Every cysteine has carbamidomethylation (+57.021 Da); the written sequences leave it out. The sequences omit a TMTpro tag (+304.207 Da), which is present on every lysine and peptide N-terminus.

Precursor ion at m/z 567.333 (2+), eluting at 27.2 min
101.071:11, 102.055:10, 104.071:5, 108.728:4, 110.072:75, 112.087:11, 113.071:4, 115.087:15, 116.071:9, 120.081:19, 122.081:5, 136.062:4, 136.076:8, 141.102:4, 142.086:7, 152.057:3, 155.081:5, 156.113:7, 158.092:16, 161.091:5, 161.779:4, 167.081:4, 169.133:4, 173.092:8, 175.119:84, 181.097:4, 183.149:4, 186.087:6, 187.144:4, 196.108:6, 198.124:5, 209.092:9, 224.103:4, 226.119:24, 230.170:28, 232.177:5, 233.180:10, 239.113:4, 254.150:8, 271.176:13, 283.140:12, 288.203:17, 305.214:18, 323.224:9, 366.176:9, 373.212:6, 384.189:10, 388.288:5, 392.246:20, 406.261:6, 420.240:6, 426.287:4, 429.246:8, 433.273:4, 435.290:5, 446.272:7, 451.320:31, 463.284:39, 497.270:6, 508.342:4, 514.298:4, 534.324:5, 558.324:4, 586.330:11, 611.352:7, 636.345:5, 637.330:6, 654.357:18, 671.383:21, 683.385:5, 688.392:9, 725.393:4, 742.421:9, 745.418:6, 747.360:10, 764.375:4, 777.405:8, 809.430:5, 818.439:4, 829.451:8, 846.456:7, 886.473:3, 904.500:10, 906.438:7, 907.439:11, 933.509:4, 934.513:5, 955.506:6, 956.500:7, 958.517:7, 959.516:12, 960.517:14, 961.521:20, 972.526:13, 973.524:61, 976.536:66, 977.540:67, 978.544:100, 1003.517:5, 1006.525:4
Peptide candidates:
1. SAPQGTLR [very high]
PTMs: only the fixed ones
Molecular formula: C42[13C]7H85N13[15N]2O15
Monoisotopic mass: 1132.6525 Da
Bond coverage: 6 of 7
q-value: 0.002
Organism: Homo sapiens
Neutral mass: 1132.651 Da
Termini: one end was not made by the enzyme
Order not shown by the fragments: P3-Q4
Ions assigned: 175.119 = y1 +R, 288.203 = y2 +L, 446.272 = y4 +GT, 671.383 = y6 +PQ, 742.421 = y7 +A, 392.246 = b1 +S, 463.284 = b2 +A, 688.392 = b4 +PQ, 745.418 = b5 +G, 846.456 = b6 +T, 158.092 = y1-NH3, 271.176 = y2-NH3, 429.246 = y4-NH3, 654.357 = y6-NH3, 725.393 = y7-NH3, 435.290 = a2, 558.324 = parent-H2O++, 283.140 = int PQG, 384.189 = int PQGT, 497.270 = int PQGTL, 101.071 = imm Q, 112.087 = imm R-NH3, 305.214 = cleaved tag

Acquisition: This sample is of Homo sapiens origin. Experimental condition: strain: PC3; fraction: 5. Enzyme: trypsin. Fragmentation: HCD; instrument: Q Exactive.